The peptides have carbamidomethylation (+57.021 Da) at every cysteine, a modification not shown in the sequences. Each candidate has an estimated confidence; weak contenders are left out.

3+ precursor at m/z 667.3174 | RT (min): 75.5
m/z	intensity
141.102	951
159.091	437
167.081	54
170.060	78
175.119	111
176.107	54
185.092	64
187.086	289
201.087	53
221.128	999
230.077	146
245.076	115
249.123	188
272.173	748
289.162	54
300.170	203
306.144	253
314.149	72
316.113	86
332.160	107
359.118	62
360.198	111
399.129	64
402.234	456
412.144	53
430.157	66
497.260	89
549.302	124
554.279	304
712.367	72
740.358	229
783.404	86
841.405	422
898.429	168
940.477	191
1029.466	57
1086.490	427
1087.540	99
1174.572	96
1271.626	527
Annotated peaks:
159.091 → Imm-W
167.081 → int(PS-H2O)
175.119 → y1
185.092 → int(PS)
201.087 → int(EA)
230.077 → int(GGD)
245.076 → int(DE)
272.173 → a2
289.162 → y2
300.170 → b2
314.149 → int(PSF-H2O)
316.113 → int(DEA)
332.160 → int(PSF)
359.118 → int(GGDE)
360.198 → y3
497.260 → y4
554.279 → y5
740.358 → y6
841.405 → y7
940.477 → y8
1087.540 → y9
1174.572 → y10
1271.626 → y11
Call: LWGGDEAPSFVTWGHANR
Probability correct: 98%
Formula: C91H126N26O26
Monoisotopic mass: 1998.9337 Da
Mass error: -1.6 ppm
Bond coverage: 12 of 17
Precursor neutral mass: 1998.930 Da
Another precursor seems to contribute: TFGMDAYFPSAK (2+, m/z 667.81): b2 249.123, b3 306.144, y4 402.234, y5 549.302, y6 712.367, y7 783.404, y8 898.429, y9 1029.466, y10 1086.490

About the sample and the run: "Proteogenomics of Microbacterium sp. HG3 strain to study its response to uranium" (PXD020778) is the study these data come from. Taxon: Microbacterium sp. Conditions of this sample: strain: HG3. The protein sample was treated with trypsin for digestion. Note that the instrument was Q Exactive HF.